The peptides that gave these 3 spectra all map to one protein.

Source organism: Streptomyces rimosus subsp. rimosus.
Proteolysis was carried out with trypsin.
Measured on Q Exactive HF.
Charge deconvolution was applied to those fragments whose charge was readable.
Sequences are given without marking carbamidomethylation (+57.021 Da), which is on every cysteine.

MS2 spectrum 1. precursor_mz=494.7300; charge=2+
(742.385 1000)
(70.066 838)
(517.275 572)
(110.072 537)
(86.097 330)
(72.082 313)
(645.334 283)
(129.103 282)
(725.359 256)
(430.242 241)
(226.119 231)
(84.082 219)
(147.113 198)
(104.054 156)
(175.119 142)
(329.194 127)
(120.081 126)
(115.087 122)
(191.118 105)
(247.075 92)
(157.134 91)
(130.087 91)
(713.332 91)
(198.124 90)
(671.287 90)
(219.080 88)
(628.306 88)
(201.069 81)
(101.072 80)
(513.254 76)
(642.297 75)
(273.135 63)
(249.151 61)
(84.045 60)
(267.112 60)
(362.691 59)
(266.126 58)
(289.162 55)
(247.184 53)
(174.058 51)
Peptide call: MDPQSTPGR, probability 99%
Explained peaks:
175.119 → y1
329.194 → y3
430.242 → y4
517.275 → y5
645.334 → y6
742.385 → y7
247.075 → b2
628.306 → y6-NH3
725.359 → y7-NH3
362.691 → y7-H2O++
219.080 → a2
198.124 → internal-PQ-CO
226.119 → internal-PQ
70.066 → Imm-P
84.045 → Imm-Q-NH3
101.072 → Imm-Q
104.054 → Imm-M

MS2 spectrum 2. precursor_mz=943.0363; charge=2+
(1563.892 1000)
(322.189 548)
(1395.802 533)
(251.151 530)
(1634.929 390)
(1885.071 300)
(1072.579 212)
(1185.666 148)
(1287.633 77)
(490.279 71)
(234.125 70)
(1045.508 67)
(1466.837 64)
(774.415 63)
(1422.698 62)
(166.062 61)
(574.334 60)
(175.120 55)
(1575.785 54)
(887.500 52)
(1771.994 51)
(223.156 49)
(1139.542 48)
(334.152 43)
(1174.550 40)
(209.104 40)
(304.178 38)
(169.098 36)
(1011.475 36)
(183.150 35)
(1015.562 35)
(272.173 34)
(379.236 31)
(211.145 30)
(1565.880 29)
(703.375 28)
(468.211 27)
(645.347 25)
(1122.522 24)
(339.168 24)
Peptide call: LHAPAPILGQLAEAGLTGR, probability 99%
Explained peaks:
175.120 → y1
574.334 → y6
703.375 → y7
774.415 → y8
887.500 → y9
1015.562 → y10
1072.579 → y11
1185.666 → y12
1395.802 → y14
1466.837 → y15
1563.892 → y16
1634.929 → y17
1771.994 → y18
251.151 → b2
322.189 → b3
490.279 → b5
304.178 → b3-H2O
223.156 → a2
1885.071 → precursor
169.098 → internal-AP
183.150 → internal-PI-CO
209.104 → internal-HA
211.145 → internal-PI
379.236 → internal-PAPI

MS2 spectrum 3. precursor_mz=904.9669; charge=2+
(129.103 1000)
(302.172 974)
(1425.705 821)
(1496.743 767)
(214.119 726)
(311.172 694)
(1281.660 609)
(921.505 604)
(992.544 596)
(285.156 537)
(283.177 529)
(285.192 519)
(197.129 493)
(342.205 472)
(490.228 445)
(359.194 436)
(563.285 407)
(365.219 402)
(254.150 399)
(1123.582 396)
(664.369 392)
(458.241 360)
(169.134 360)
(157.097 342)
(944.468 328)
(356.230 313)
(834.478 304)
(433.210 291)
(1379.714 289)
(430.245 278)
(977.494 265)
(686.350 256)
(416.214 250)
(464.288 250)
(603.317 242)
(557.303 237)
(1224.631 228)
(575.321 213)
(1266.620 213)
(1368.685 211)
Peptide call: GVGVAGSGTMASGIAEVFAK, probability 99%
Explained peaks:
365.219 → y3
464.288 → y4
664.369 → y6
834.478 → y8
921.505 → y9
992.544 → y10
1123.582 → y11
1224.631 → y12
1281.660 → y13
1368.685 → y14
1425.705 → y15
1496.743 → y16
157.097 → b2
214.119 → b3
686.350 → b9
575.321 → y5-H2O
129.103 → a2
285.156 → internal-GVAG

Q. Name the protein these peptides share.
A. 3-hydroxybutyryl-CoA dehydrogenase (mmgB1, A0ABY3YV66).

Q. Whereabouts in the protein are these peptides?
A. MDPQSTPGR (1-9), LHAPAPILGQLAEAGLTGR (284-302), GVGVAGSGTMASGIAEVFAK (340-359).

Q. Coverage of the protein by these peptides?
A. Of the 620 residues in the protein, the peptides cover 48, or 8%.